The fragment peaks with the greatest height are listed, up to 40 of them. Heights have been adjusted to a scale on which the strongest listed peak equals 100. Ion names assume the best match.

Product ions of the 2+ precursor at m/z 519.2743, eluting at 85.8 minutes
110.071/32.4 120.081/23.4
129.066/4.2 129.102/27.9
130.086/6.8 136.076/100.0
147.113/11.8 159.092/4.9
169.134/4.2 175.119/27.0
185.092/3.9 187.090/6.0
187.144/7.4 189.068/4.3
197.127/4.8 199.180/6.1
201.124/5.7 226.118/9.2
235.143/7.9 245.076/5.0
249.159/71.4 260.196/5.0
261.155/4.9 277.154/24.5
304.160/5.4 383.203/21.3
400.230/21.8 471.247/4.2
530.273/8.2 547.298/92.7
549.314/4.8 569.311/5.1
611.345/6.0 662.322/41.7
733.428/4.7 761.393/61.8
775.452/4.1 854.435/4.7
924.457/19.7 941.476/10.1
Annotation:
| m/z | ion |
|---|---|
| 136.076 | immonium Y |
| 547.298 | y4 |
| 249.159 | a2 |
| 761.393 | y6 |
| 662.322 | y5 |
| 175.119 | y1 |
| 277.154 | b2 |
| 120.081 | immonium F |
| 400.230 | y3 |
| 383.203 | y3-NH3 |
| 924.457 | y7 |
| 226.118 | internal-PQ |
| 530.273 | y4-NH3 |
Ranking:
* LYVDFPQR (confidence 0.99)
Mods: none | Elemental formula: C49H72N12O13 | Mass error: -0.1 ppm | Intensity explained: 72% | Bond coverage: 6 of 7 | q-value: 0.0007 | Protein match: Signal transducer and transcription activator 6 (Stat6, P52633) | Precursor neutral mass: 1036.534 Da | Residues whose order the peaks leave open: P6-Q7

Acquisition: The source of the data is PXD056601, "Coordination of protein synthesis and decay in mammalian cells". Sample: Mus musculus. Digestion of the proteins employed trypsin. How were the spectra acquired? On Orbitrap Exploris 480, using HCD.